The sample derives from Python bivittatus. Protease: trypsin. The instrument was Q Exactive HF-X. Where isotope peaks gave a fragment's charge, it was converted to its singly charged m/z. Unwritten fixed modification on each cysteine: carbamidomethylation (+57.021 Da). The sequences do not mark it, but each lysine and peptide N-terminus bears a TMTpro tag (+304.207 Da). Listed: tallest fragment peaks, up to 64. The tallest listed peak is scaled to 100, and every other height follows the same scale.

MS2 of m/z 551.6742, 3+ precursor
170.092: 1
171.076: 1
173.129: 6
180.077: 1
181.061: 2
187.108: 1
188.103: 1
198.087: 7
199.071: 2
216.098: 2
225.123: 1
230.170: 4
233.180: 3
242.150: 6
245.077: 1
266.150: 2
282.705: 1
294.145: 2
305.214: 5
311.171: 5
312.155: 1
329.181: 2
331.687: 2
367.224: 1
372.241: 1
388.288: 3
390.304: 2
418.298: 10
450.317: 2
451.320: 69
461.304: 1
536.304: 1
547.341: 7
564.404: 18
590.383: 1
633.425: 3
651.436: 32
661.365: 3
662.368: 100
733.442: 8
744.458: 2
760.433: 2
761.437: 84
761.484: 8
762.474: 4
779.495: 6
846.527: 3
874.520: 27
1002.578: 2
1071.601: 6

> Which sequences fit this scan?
{"LEDVLQSIK": "99%"}

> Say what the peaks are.
  451.320 y1
  564.404 y2
  282.705 y2++
  651.436 y3
  779.495 y4
  418.298 b1
  547.341 b2
  662.368 b3
  761.437 b4
  874.520 b5
  1002.578 b6
  633.425 y3-H2O
  761.484 y4-H2O
  762.474 y4-NH3
  1071.601 b7-H2O
  390.304 a1
  733.442 a4
  846.527 a5
  188.103 int(QS-CO)
  198.087 int(QS-H2O)
  216.098 int(QS)
  242.150 int(LQ)
  245.077 int(ED)
  311.171 int(LQS-H2O)
  329.181 int(LQS)
  305.214 intact tag

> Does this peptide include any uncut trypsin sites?
None present.

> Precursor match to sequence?
The m/z should be 551.6741 in theory, so the error is +0.1 ppm.

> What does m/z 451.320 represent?
Ion: y1. m/z: 451.320. Corresponds to the last residue (K), charge 1+.

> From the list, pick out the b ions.
b1, b2, b3, b4, b5 and b6.